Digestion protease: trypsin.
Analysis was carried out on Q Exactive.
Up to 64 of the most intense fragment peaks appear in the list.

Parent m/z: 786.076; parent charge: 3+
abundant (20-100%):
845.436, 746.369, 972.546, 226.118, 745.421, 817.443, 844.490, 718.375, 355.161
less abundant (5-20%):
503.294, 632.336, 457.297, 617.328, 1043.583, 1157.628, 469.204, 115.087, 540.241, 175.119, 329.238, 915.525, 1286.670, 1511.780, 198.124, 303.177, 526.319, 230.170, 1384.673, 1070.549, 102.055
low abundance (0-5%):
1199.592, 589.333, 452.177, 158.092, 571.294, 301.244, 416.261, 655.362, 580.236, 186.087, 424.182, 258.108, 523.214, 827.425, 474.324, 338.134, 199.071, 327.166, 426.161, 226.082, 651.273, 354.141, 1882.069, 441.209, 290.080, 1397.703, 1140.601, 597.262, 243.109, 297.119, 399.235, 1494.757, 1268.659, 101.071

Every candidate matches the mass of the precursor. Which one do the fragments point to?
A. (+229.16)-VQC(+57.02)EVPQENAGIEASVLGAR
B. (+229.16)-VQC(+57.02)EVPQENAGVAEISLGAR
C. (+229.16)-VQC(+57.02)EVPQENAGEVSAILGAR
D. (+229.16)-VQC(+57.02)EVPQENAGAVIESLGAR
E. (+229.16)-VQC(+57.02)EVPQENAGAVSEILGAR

D: (+229.16)-VQC(+57.02)EVPQENAGAVIESLGAR. Matching the b and y ions to the spectrum gives 17 for A, 19 for B, 17 for C, 21 for D and 19 for E.

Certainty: near certain
Fragment ions: 175.12 y1+ +R; 303.18 y3+ +GA; 416.26 y4+ +L; 503.29 y5+ +S; 632.34 y6+ +E; 745.42 y7+ +I; 844.49 y8+ +V; 915.53 y9+ +A; 972.55 y10+ +G; 1043.58 y11+ +A; 1157.63 y12+ +N; 1286.67 y13+ +E; 1511.78 y15+ +PQ; 329.24 b1+ +(+229.16)-V; 457.30 b2+ +Q; 617.33 b3+ +C(+57.02); 746.37 b4+ +E; 845.44 b5+ +V; 1070.55 b7+ +PQ; 1199.59 b8+ +E; 1384.67 b10+ +NA; 158.09 y1-NH3+; 399.24 y4-NH3+; 1140.60 y12-NH3+; 1268.66 y13-H2O+; 1397.70 y14-NH3+; 1494.76 y15-NH3+; 827.43 b5-H2O+; 301.24 a1+; 589.33 a3+; 718.38 a4+; 817.44 a5+; 186.09 int NA; 198.12 int PQ-CO; 226.12 int PQ; 243.11 int NAG; 258.11 int QE; 290.08 int C(+57.02)E; 355.16 int PQE; 469.20 int PQEN; 540.24 int PQENA; 597.26 int PQENAG; 101.07 immonium Q; 102.06 immonium E; 230.17 tag ion